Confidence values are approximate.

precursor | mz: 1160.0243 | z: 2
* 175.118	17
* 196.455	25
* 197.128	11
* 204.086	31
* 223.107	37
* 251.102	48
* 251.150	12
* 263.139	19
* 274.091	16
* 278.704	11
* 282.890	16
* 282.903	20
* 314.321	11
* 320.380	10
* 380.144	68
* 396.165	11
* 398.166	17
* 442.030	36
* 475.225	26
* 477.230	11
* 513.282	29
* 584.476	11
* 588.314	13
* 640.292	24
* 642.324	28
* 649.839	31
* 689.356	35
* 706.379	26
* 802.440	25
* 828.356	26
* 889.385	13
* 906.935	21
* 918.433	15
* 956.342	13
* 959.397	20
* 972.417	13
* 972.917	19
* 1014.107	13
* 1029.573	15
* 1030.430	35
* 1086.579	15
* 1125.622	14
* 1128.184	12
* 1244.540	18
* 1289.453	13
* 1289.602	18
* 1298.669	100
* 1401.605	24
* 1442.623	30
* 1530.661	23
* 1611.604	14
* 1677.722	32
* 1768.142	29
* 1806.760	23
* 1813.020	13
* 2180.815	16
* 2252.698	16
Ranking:
1. YVIHEFEGTGGVAMGMYNTDK (prob. 0.99)
Modifications: none; Formula: C102H151N25O33S2; Error: -0.3 ppm; Backbone bonds with an ion: 11 of 20; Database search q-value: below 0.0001; Protein: Isocitrate dehydrogenase [NADP] (IDH1, A0A671YFF8); Position in protein: 172-192; Species: Sparus aurata; Precursor neutral mass: 2318.034 Da; Residues whose order the peaks leave open: Y1-V2, G8-V12, G15-M16, N18-K21
Interpreted peaks:
y4 477.230
y5 640.292
y7 828.356
y8 959.397
y9 1030.430
y14 1401.605
y15 1530.661
y16 1677.722
y17 1806.760
y18(2+) 972.417
b2 263.139
b4 513.282
b5 642.324
b7 918.433
b12 1289.602
y18(2+) isotope 972.917

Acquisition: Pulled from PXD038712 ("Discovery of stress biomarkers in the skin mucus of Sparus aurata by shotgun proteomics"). Taxonomy: Sparus aurata. Experimental condition: material: skin mucus; treatment: hypoxia. Protease used: trypsin. Note that the instrument was Q Exactive.